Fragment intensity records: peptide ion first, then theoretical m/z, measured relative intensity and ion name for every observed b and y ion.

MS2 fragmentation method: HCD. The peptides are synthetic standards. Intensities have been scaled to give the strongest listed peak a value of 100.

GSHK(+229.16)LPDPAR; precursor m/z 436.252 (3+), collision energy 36
145.061	1	b2
175.119	32	y1
246.156	1	y2
278.148	2	y5(2+)
282.120	19	b3
320.192	39	b4(2+)
343.209	100	y3
376.734	4	b5(2+)
458.236	3	y4
482.774	1	b7(2+)
513.319	4	y7(2+)
555.289	27	y5
639.378	2	b4
668.373	6	y6

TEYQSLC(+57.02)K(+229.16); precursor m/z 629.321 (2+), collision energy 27
231.098	48	b2
368.715	1	y4(2+)
376.276	31	y1
394.161	20	b3
432.744	12	y5(2+)
514.276	43	y6(2+)
522.219	12	b4
536.306	97	y2
609.251	8	b5
649.390	41	y3
722.336	5	b6
736.422	100	y4
864.481	21	y5
882.366	1	b7
1027.544	13	y6

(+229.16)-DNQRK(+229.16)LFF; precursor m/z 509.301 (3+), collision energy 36
166.086	22	y1
313.155	15	y2
345.197	78	b1
372.204	16	b4(2+)
459.240	31	b2
470.303	4	y5(2+)
534.332	15	y6(2+)
587.299	16	b3
591.353	100	y7(2+)
607.375	4	b6(2+)
743.400	17	b4
783.497	16	y4

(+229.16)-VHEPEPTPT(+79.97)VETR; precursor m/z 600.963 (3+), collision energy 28
175.119	7	y1
233.652	5	b2(2+)
276.167	15	y2
298.174	19	b3(2+)
329.239	6	b1
346.700	36	b4(2+)
391.676	38	y6(2+)
405.209	7	y3
411.221	100	b5(2+)
459.748	19	b6(2+)
466.298	26	b2
490.726	41	y8(2+)
504.278	9	y4
510.272	16	b7(2+)
595.340	87	b3
603.774	11	y10(2+)
692.393	2	b4
782.344	18	y6
821.435	64	b5
980.445	22	y8
1019.536	7	b7

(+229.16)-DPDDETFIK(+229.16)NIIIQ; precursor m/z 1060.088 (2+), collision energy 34
147.076	7	y1
260.160	7	y2
345.197	100	b1
442.250	1	b2
557.277	25	b3
672.304	35	b4
760.406	18	b9(2+)
801.346	7	b5
817.427	61	b10(2+)
873.969	57	b11(2+)
902.394	4	b6
930.511	49	b12(2+)
957.629	7	y6
987.053	21	b13(2+)
1049.463	7	b7
1070.714	2	y7
1162.547	5	b8
1217.782	1	y8
1447.872	3	y10
1562.899	2	y11
1774.979	3	y13

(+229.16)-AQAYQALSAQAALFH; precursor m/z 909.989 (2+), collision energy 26
156.077	100	y1
301.207	9	b1
303.145	84	y2
416.229	27	y3
429.266	7	b2
487.266	16	y4
500.303	9	b3
558.303	44	y5
663.366	10	b4
686.362	4	y6
757.399	4	y7
791.425	13	b5
844.431	7	y8
862.462	15	b6
957.515	2	y9
975.546	23	b7
1028.552	2	y10
1062.578	10	b8
1133.615	9	b9
1156.611	1	y11
1261.674	9	b10
1319.674	2	y12
1332.711	10	b11
1390.711	1	y13
1403.748	15	b12
1516.832	16	b13
1663.901	9	b14

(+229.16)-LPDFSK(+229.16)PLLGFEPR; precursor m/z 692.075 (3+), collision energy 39
175.119	17	y1
272.172	100	y2
343.254	59	b1
401.214	3	y3
555.334	25	b3
573.850	22	b6(2+)
605.304	7	y5
622.376	2	b7(2+)
643.395	3	y9(2+)
678.918	10	b8(2+)
686.911	6	y10(2+)
702.402	4	b4
718.388	4	y6
735.460	11	b9(2+)
760.445	33	y11(2+)
763.971	16	b10(2+)
789.434	4	b5
831.472	2	y7
837.505	8	b11(2+)
866.485	55	y13(2+)
902.026	23	b12(2+)
928.525	26	y8

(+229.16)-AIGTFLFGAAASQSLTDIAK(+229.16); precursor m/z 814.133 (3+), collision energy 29
301.207	4	b1
376.276	78	y1
414.291	4	b2
447.313	100	y2
471.313	2	b3
560.397	41	y3
572.361	7	b4
675.424	43	y4
719.429	26	b5
776.472	80	y5
832.513	54	b6
889.556	30	y6
976.588	46	y7
979.581	28	b7
1036.603	20	b8
1104.646	15	y8
1107.640	30	b9
1178.677	28	b10
1191.678	24	y9
1249.714	35	b11
1262.715	9	y10
1333.752	4	y11
1336.746	11	b12
1464.805	2	b13

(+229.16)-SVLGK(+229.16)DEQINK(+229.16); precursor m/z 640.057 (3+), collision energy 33
317.202	20	b1
376.276	14	y1
416.271	18	b2
472.321	13	b5(2+)
490.319	26	y2
529.355	19	b3
529.834	100	b6(2+)
586.376	3	b4
594.355	38	b7(2+)
603.403	17	y3
658.385	42	b8(2+)
666.898	5	y7(2+)
695.409	23	y8(2+)
714.927	19	b9(2+)
731.461	15	y4
751.951	25	y9(2+)
771.948	10	b10(2+)
801.485	14	y10(2+)
860.504	29	y5
975.531	5	y6

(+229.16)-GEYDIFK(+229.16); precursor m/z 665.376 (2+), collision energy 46
287.192	24	b1
376.276	27	y1
416.234	42	b2
523.344	19	y2
579.298	13	b3
636.428	9	y3
694.325	100	b4
751.455	2	y4
807.409	4	b5
914.518	1	y5

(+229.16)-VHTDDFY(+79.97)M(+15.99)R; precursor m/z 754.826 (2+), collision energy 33
175.119	41	y1
322.154	4	y2
329.239	100	b1
399.203	8	b5(2+)
466.298	34	b2
472.737	10	b6(2+)
567.345	12	b3
590.710	13	y8(2+)
594.252	25	b7(2+)
667.770	9	b8(2+)
682.372	65	b4
712.252	39	y4
797.399	75	b5
827.279	28	y5
942.306	8	y6
944.468	10	b6
1043.354	13	y7
1180.413	21	y8
1187.497	8	b7
1334.533	6	b8

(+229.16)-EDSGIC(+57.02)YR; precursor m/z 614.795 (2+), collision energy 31
175.119	36	y1
338.182	10	y2
359.213	18	b1
474.240	79	b2
498.213	2	y3
561.272	3	b3
618.293	25	b4
668.318	9	y5
731.377	58	b5
755.350	100	y6
870.377	26	y7
891.408	45	b6
1054.471	19	b7

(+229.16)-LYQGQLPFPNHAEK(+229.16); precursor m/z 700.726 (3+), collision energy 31
343.254	12	b1
357.211	39	y4(2+)
376.276	20	y1
414.232	8	y5(2+)
462.759	95	y6(2+)
505.318	39	y2
506.318	20	b2
536.293	6	y7(2+)
576.355	56	y3
584.819	42	y8(2+)
634.376	21	b3
641.361	8	y9(2+)
713.414	23	y4
733.901	3	y11(2+)
762.912	12	b11(2+)
797.931	2	y12(2+)
798.430	7	b12(2+)
819.456	86	b5
827.457	15	y5
862.952	4	b13(2+)
879.462	5	y13(2+)
924.510	62	y6
932.540	100	b6
1029.593	4	b7
1071.578	12	y7
1168.631	26	y8
1176.661	50	b8
1281.715	1	y9
1387.757	8	b10